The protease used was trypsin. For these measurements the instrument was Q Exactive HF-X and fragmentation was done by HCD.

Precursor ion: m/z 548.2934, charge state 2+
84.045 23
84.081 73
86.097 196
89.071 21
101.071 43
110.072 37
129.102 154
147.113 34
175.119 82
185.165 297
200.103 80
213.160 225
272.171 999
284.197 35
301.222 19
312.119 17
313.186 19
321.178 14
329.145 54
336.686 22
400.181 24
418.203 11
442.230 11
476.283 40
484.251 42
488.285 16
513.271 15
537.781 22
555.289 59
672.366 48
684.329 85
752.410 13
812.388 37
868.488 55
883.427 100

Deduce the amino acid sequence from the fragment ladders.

Neutral mass 1094.572 Da (precursor m/z 548.2934, 2+).

The y ladder begins at 19.018 (water plus a proton) and is read from the C-terminus:
y1 175.119: +156.101 = R
y2 272.171: +97.052 = P
y4 484.251: +212.080 = perhaps D + P (order unknown)
y5 555.289: +71.038 = A
y6 684.329: +129.040 = E
y7 812.388: +128.059 = Q
y8 883.427: +71.039 = A
How far from the last y ion to MH+? 212.15 = perhaps L/I + V (order unknown)

The b ions, taken from the N-terminus, build up from a proton (1.007):
b2 213.160: +212.153 = perhaps L/I + V (order unknown)
b3 284.197: +71.037 = A

Together the steps give {212.153}AQEA{212.080}PR, with each open stretch written as its mass.

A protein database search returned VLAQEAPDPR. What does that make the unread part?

212.153 Da is VL, whose residues add up to 212.152.
212.080 Da is PD, whose residues add up to 212.080.
The peptide's calculated mass is 1094.572 Da.

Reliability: very strong, 99%
Fragment annotation: 84.045 [E-H2O immonium]; 86.097 [L/I immonium]; 101.071 [Q immonium]; 175.119 [y1]; 185.165 [a2]; 200.103 [int AQ]; 213.160 [b2]; 272.171 [y2]; 284.197 [b3]; 313.186 [int LAQ]; 329.145 [int AQE]; 400.181 [int AQEA]; 442.230 [int LAQE]; 484.251 [y4]; 555.289 [y5]; 684.329 [y6]; 812.388 [y7]; 883.427 [y8]